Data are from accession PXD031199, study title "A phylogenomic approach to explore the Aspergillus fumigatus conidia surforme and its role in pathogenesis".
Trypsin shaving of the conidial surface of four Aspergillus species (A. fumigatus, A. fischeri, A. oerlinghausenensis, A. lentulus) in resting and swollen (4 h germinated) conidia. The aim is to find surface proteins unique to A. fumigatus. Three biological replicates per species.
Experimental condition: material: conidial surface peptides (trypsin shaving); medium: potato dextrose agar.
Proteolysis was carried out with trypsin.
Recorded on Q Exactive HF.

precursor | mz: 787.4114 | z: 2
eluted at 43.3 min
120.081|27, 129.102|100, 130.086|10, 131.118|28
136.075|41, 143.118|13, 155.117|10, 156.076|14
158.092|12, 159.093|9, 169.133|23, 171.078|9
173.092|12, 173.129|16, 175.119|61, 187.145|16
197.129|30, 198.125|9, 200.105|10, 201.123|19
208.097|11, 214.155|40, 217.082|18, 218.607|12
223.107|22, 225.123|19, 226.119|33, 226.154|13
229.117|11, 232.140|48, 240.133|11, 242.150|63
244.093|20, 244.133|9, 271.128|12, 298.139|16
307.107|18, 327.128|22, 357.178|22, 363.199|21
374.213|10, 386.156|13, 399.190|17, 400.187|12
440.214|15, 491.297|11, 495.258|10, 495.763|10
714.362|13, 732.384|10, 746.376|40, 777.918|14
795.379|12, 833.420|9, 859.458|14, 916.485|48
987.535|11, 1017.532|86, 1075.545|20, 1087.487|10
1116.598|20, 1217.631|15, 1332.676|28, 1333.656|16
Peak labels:
1017.532 → y_10
242.150 → b_2
175.119 → y_1
916.485 → y_9
214.155 → a_2
746.376 → y_7
1332.676 → y_13
357.178 → b_3
1116.598 → y_11
225.123 → b_2-17
440.214 → b_4-18
1217.631 → y_12
859.458 → y_8
158.092 → y_1-17
374.213 → y_3
Candidates: {"LQDTVTGLGSEVAQR": "99%"}
PTMs: none; Elemental formula: C65H112N20O25; Calculated monoisotopic mass: 1572.8107 Da; Explained intensity: 36%; Backbone bonds with an ion: 9 of 14; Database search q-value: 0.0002; Precursor neutral mass: 1572.808 Da; Order not shown by the fragments: L1-Q2, G9-V12, A13-Q14